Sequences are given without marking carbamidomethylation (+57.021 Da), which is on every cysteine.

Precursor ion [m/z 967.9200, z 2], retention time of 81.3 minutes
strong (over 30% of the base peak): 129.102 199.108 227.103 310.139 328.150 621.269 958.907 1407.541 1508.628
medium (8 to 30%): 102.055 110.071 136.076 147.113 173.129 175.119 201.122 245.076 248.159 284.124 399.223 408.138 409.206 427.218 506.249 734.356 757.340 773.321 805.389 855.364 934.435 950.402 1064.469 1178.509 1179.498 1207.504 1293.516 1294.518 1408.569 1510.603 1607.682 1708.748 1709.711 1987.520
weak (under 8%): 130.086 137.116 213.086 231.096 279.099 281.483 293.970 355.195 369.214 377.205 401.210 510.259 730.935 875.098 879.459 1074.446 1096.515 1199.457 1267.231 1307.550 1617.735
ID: PETVTNDDEEALDEETK
Probability correct: 0.99
Mods: none
Error: -1.1 ppm
From protein: RNA-binding protein 25 (RBM25, P49756)
Organism: Homo sapiens
Measured neutral mass: 1933.825 Da
Fragment ions: 147.113 y1, 248.159 y2, 377.205 y3, 506.249 y4, 621.269 y5, 734.356 y6, 805.389 y7, 934.435 y8, 1178.509 y10, 1293.516 y11, 1508.628 y13, 1607.682 y14, 1708.748 y15, 227.103 b2, 328.150 b3, 427.218 b4, 757.340 b7, 129.102 y1-H2O, 130.086 y1-NH3, 310.139 b3-H2O, 409.206 b4-H2O, 510.259 b5-H2O, 199.108 a2, 399.223 a4, 958.907 precursor-H2O++, 173.129 internal TV-CO, 201.122 internal TV, 213.086 internal ET-H2O, 231.096 internal ET, 245.076 internal DE, 102.055 imm E

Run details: The sample comes from Homo sapiens. Recorded for this sample: material: formalin-fixed paraffin-embedded tumor tissue; clinical group: diffuse large B-cell lymphoma; mixed: patient tumor and super-SILAC cell line standard; extract: tryptic peptides, strong anion exchange fractionation. The peptides result from digestion with trypsin. Spectra were acquired by HCD fragmentation.